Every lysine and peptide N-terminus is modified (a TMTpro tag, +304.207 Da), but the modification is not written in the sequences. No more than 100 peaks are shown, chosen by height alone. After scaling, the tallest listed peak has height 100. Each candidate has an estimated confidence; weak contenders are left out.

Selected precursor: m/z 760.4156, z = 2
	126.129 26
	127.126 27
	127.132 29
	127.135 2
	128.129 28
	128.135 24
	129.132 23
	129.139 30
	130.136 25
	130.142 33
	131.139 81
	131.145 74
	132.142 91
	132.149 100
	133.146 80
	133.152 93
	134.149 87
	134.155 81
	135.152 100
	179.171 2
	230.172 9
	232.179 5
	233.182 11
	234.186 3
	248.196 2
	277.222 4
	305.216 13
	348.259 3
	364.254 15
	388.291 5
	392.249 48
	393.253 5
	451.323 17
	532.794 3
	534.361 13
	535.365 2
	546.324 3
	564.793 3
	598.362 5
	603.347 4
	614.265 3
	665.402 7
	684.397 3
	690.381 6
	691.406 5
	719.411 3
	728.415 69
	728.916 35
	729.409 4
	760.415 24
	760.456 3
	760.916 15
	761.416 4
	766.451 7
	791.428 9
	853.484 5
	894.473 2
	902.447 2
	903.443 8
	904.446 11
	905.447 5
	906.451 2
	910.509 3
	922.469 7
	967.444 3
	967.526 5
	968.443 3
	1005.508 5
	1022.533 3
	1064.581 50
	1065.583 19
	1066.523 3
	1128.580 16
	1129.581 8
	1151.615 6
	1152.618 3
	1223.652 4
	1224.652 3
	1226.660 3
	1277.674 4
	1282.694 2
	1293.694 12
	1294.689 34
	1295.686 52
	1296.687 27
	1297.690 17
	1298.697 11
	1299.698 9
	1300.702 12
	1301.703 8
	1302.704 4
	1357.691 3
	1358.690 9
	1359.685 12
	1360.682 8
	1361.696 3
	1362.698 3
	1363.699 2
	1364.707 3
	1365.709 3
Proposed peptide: SPGGSTMM[+15.9949]K, secure, 99%
Chemical formula: C51[13C]14H112N12[15N]4O20S2 | Monoisotopic mass: 1518.8031 Da | Precursor mass error: +8.9 ppm | Share of listed intensity explained: 80% | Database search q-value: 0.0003 | Protein: Paralemmin-1 (Palm, Q9Z0P4) | Protein positions: 157-165
Peak assignments: tag reporter (132.15); tag reporter (135.15); tag reporter (133.15); tag reporter (132.14); tag reporter (134.15); tag reporter (131.14); tag reporter (134.16); tag reporter (133.15); tag reporter (131.15); p-CH4SO²⁺ (728.42); y8-CH4SO (1064.58); b1 (392.25); p-CH4SO²⁺ M+1 (728.92); tag reporter (130.14); tag reporter (129.14); tag reporter (127.13); tag reporter (128.13); tag reporter (127.13); tag reporter (126.13); tag reporter (130.14); tag reporter (128.14); p²⁺ (760.42); tag reporter (129.13); y8-CH4SO M+1 (1065.58); y1 (451.32); y8 (1128.58); p²⁺ M+1 (760.92); a1 (364.25); tag ion (305.22); y2-CH4SO (534.36); b6 (791.43); y8 M+1 (1129.58); y3-CH4SO (665.40); b7 (922.47); y4-CH4SO (766.45); b5 (690.38); y7-CH4SO (967.53); y5-CH4SO (853.48); b8-CH4SO (1005.51); b1 M+1 (393.25); y2 (598.36); y3 (729.41); b4 (603.35); p²⁺ M+2 (761.42); b3 (546.32); y8²⁺ (564.79); y6-CH4SO (910.51); y8-CH4SO²⁺ (532.79); a7 (894.47); tag reporter (127.14); y2-CH4SO M+1 (535.37)

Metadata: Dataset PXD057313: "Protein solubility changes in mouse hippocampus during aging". The origin of the sample is Mus musculus. Sample conditions: run type: fraction series; material: hippocampus; fraction: 1. Proteolysis was carried out with trypsin. Precursors were fragmented using HCD; instrument: Orbitrap Exploris 480.